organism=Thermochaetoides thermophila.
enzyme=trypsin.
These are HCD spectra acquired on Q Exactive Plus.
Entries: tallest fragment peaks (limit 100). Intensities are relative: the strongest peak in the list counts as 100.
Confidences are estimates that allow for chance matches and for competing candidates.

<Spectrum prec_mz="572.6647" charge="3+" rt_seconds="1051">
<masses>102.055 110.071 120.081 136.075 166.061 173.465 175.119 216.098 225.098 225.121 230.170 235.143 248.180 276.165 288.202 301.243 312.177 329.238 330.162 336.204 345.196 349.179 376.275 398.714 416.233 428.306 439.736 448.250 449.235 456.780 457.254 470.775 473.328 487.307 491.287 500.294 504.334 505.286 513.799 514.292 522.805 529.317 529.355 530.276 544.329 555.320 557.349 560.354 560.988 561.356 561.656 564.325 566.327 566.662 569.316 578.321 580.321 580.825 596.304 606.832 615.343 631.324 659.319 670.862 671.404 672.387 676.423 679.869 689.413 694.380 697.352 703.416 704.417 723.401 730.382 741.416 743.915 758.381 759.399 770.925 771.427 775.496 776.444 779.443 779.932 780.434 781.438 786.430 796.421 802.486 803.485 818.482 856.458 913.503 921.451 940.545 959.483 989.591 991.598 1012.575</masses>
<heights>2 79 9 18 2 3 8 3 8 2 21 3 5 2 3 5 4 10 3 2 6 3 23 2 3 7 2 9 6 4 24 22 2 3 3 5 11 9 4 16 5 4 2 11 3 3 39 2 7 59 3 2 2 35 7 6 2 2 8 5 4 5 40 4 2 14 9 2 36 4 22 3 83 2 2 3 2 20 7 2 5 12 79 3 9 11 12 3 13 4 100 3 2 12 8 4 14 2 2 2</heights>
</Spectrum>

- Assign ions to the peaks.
  803.485 -> b5; 704.417 -> b4; 776.444 -> y5; 110.071 -> Imm-H; 561.356 -> y3; 557.349 -> b3; 689.413 -> y4; 566.662 -> prec-H2O+++; 457.254 -> y6++; 376.275 -> y1; 470.775 -> b6++; 230.170 -> cleaved tag; 514.292 -> b7++; 672.387 -> y4-NH3; 913.503 -> y6; 504.334 -> y2; 329.238 -> b1; 448.250 -> y6-H2O++; 505.286 -> b7-H2O++; 676.423 -> a4; 120.081 -> Imm-F; 225.098 -> int. HS; 569.316 -> b8-H2O++; 428.306 -> b2; 578.321 -> b8++; 301.243 -> a1; 606.832 -> b9++; 940.545 -> b6; 670.862 -> b10++; 694.380 -> y10++; 216.098 -> int. SQ; 487.307 -> y2-NH3; 544.329 -> y3-NH3; 580.825 -> y8++ isotope; 102.055 -> Imm-E; 671.404 -> y4-H2O; 580.321 -> y8++; 1012.575 -> y7; 529.355 -> a3

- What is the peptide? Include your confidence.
  - [TMT6plex]-VVEFVHSQGQK[TMT6plex]	0.95

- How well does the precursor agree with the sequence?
  Theoretical m/z = 572.6663, thus error = -2.9 ppm.

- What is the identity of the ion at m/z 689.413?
  m/z 689.413 = y4; the last 4 residues (QGQK), charge 1+.

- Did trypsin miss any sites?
  The peptide contains none.

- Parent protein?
  NADH:flavin oxidoreductase/NADH oxidase N-terminal domain-containing protein (CTHT_0052870, G0SDS9, Chaetomium thermophilum), residues 123 to 133.